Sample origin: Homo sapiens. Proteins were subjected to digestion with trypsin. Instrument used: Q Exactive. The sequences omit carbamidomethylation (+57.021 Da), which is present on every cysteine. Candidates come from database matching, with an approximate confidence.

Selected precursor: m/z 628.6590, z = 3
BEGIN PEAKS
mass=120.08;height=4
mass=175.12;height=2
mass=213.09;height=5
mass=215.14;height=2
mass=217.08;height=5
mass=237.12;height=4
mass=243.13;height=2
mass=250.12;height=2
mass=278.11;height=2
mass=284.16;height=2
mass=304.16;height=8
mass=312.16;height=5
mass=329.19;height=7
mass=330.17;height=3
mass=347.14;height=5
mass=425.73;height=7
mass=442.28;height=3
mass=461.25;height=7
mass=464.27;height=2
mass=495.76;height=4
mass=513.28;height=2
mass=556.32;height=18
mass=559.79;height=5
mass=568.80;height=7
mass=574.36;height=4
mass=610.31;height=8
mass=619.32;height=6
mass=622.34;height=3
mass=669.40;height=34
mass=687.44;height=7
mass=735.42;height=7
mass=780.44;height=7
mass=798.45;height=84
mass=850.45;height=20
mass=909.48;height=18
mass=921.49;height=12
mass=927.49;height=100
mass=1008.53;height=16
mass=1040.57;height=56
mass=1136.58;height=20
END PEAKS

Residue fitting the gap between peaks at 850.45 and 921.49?
gap=71.04; residue=alanine (A); residue mass=71.04

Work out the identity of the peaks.
y2 +FA = 237.12, b4 = 464.27, b6 +SA = 622.34, b7 +I = 735.42, b8 +D = 850.45, b8 2+ = 425.73, b9 +A = 921.49, b9 2+ = 461.25, b10 +S = 1008.53, b11 +Q = 1136.58, b11 2+ = 568.80, b12 2+ +T = 619.32, b10-H2O 2+ = 495.76, b11-H2O 2+ = 559.79, b12-H2O 2+ = 610.31, internal-PDV = 312.16, immonium F = 120.08

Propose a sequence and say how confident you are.
RGIHSAIDASQTPDVVFA - confident, 99%

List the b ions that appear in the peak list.
b4, b6, b7, b8, b9, b10, b11 and b12.

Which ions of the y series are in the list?
y2.

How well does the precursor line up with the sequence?
The calculated m/z equals 628.6585; accordingly, the error equals +0.8 ppm.